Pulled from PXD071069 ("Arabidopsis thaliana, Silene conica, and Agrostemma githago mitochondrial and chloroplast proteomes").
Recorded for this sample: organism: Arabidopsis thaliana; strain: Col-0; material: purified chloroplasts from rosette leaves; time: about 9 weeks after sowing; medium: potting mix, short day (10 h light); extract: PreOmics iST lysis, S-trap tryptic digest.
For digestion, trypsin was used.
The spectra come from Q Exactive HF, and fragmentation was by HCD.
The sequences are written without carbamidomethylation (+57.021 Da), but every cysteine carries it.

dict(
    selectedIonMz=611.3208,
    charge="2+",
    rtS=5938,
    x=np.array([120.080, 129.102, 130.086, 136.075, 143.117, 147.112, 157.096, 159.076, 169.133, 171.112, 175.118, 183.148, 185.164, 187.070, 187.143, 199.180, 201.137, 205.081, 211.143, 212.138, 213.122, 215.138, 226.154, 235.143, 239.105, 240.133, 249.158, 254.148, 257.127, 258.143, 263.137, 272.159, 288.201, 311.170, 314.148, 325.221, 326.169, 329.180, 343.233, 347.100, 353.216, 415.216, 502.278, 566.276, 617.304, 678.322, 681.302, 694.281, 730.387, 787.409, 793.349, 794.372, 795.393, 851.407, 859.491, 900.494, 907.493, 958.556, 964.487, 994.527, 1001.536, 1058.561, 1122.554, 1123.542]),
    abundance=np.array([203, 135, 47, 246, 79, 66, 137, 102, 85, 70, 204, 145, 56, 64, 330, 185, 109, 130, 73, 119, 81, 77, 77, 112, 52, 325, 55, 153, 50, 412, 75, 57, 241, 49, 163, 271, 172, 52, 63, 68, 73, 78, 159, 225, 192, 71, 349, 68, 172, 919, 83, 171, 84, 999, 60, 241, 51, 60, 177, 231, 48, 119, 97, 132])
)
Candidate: VGTLGLDMM[Oxidation]LR (uncertain, 60%); else VGTLGLDM[Oxidation]MLR (uncertain, 40%)
These differ only in where the modification sits.
Precursor neutral mass: 1220.627 Da
Assigned peaks for the first candidate:
| m/z | ion |
|---|---|
| 175.118 | y1 +R |
| 288.201 | y2 +L |
| 566.276 | y4 +MM[Oxidation] |
| 681.302 | y5 +D |
| 851.407 | y7 +GL |
| 964.487 | y8 +L |
| 1122.554 | y10 +GT |
| 157.096 | b2 +VG |
| 258.143 | b3 +T |
| 502.278 | y4-CH4SO |
| 617.304 | y5-CH4SO |
| 730.387 | y6-CH4SO |
| 787.409 | y7-CH4SO |
| 900.494 | y8-CH4SO |
| 1001.536 | y9-CH4SO |
| 1058.561 | y10-CH4SO |
| 240.133 | b3-H2O |
| 353.216 | b4-H2O |
| 129.102 | a2 |
| 143.117 | int(LG-CO) |
| 159.076 | int(GT) |
| 171.112 | int(LG) |
| 187.143 | int(TL-CO) |
| 215.138 | int(TL) |
| 254.148 | int(GTL-H2O) |
| 272.159 | int(GTL) |
| 329.180 | int(GTLG) |